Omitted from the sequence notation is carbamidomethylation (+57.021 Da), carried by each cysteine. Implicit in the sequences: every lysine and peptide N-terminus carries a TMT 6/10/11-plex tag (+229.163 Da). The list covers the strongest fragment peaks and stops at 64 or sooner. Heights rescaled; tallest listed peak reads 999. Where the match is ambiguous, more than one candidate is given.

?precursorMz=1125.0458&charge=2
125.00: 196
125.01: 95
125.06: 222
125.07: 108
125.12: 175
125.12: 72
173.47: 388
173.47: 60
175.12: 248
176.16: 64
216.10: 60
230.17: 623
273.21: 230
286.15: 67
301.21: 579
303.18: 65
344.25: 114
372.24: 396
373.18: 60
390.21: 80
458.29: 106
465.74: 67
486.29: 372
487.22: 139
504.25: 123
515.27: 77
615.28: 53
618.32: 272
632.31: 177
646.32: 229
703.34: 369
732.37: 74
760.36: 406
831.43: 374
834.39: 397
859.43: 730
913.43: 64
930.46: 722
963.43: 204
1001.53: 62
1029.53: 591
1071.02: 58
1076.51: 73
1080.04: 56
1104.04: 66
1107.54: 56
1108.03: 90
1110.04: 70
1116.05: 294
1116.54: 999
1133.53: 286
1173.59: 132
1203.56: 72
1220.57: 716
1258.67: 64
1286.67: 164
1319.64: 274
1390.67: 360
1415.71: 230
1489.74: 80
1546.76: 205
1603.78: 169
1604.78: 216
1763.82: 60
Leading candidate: AANCGGVAVSGLEMAQNSQR
Match probability: 99%
Mods: only the fixed ones
Precursor mass error: -5.4 ppm
Intensity explained: 86%
Bonds covered: 19 of 19
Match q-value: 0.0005
Taxon: Chaetomium thermophilum
Observed mass: 2248.077 Da
Order taken from the database: none
Ion assignments:
175.12 → y1
303.18 → y2
390.21 → y3
504.25 → y4
632.31 → y5
834.39 → y7
963.43 → y8
1076.51 → y9
1133.53 → y10
1220.57 → y11
1319.64 → y12
1390.67 → y13
1489.74 → y14
1603.78 → y16
1763.82 → y17
301.21 → b1
372.24 → b2
486.29 → b3
646.32 → b4
703.34 → b5
760.36 → b6
859.43 → b7
930.46 → b8
1029.53 → b9
1173.59 → b11
1286.67 → b12
1415.71 → b13
1546.76 → b14
286.15 → y2-NH3
373.18 → y3-NH3
487.22 → y4-NH3
615.28 → y5-NH3
913.43 → b8-NH3
273.21 → a1
344.25 → a2
458.29 → a3
618.32 → a4
732.37 → a6
831.43 → a7
1001.53 → a9
1258.67 → a12
1116.05 → precursor-H2O++
1116.54 → precursor-NH3++
216.10 → internal SQ
230.17 → cleaved tag
1604.78 → y16 isotope

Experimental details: In terms of species, the sample is from Thermochaetoides thermophila. The study asks how the thermophilic fungus Chaetomium thermophilum adapts to high temperature. Mycelia grown for 3 days at the minimum, optimum and maximum growth temperatures (30, 50 and 55 °C) were compared by TMT-labelled quantitative proteomics and HILIC-enriched N-glycoproteomics. Experimental condition: strain: CGMCC 3.17990; material: mycelium; medium: CCM medium; time: 3 days growth; temperature: 30, 50 and 55 °C mixed in one TMT set; fraction: 5. The protein sample was treated with trypsin for digestion. The fragmentation method was HCD, and the measurements were made on Q Exactive Plus.